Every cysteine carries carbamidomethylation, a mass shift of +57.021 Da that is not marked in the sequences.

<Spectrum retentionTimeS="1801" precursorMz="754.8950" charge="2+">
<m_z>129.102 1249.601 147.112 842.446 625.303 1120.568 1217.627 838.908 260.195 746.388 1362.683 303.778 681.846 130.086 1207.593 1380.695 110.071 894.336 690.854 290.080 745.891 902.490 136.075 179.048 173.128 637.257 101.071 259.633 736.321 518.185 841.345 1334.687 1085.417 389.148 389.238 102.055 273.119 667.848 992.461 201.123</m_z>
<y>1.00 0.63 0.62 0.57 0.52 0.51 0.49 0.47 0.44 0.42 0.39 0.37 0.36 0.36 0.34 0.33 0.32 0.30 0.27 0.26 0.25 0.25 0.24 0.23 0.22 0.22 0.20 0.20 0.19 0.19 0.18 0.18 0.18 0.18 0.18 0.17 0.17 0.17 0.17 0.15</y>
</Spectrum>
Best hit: KYTVDRLEDEIK (very likely)
Mods: none
Chemical formula: C66H109N17O23
Error: -8.5 ppm
Matched intensity: 62%
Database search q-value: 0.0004
From protein: Major antigen-like (LOC116302485, A0A6P8ILG1)
Position in protein: 2294-2305
Observed mass: 1507.775 Da
Explained peaks:
mz,ion
102.055,imm(E)
129.102,y1-H2O
130.086,y1-NH3
136.075,imm(Y)
147.112,y1
173.128,internal-TV-CO
201.123,internal-TV
260.195,y2
389.238,y3
625.303,b10++
681.846,b11++
690.854,y11++
745.891,p-H2O++
746.388,y6
902.490,y7
1120.568,b9
1217.627,y10
1249.601,b10
1334.687,a11
1362.683,b11
1380.695,y11

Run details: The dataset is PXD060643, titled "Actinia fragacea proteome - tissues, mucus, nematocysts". The sample is from Actinia fragacea. Sample conditions: extract: SDT buffer protein extract, trypsin digest. Peptides were produced with trypsin as the protease. Setup: Q Exactive HF, HCD.